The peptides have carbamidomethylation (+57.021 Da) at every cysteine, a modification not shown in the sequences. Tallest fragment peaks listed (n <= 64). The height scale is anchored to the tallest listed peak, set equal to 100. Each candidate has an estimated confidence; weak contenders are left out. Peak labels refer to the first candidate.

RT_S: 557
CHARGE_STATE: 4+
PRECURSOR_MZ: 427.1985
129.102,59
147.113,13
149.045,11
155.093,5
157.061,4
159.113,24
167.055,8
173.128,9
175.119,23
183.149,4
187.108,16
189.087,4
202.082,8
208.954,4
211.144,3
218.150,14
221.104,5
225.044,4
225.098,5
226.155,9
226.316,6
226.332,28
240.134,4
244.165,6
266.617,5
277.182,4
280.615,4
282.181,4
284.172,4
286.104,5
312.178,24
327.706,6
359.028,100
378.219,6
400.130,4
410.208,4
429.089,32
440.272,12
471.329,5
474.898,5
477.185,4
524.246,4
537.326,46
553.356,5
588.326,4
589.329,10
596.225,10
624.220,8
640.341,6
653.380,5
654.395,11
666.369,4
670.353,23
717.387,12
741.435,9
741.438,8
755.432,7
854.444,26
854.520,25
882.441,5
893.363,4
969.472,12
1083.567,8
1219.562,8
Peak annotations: y1 (175.119) | y2 (312.178) | y3 (440.272) | y4 (537.326) | y5 (666.369) | y7 (882.441) | y8 (969.472) | b3 (400.130) | b5 (624.220) | b2-64 (221.104) | b8-18 (893.363) | a5 (596.225)
Best candidate: M(ox)HDSHLSSEEPKHR (confidence 99%)
Modified residues: oxidation on M1
Formula: C69H108N24O25S
Calculated mass: 1704.7638 Da
Precursor error: +0.6 ppm
Cleavages seen: 9 of 13
Neutral mass: 1704.765 Da

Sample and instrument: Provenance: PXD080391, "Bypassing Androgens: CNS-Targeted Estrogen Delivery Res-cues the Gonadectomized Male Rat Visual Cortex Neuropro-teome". Material from Rattus norvegicus was analysed. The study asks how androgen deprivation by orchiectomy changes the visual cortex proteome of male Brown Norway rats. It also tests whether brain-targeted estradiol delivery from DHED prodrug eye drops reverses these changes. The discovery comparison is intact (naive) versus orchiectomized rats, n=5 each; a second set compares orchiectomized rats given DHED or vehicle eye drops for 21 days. The sample: strain: Brown Norway; material: visual cortex; treatment: orchiectomy. Digestion protease: trypsin. The mass spectrometer used for acquisition was Orbitrap Exploris 480.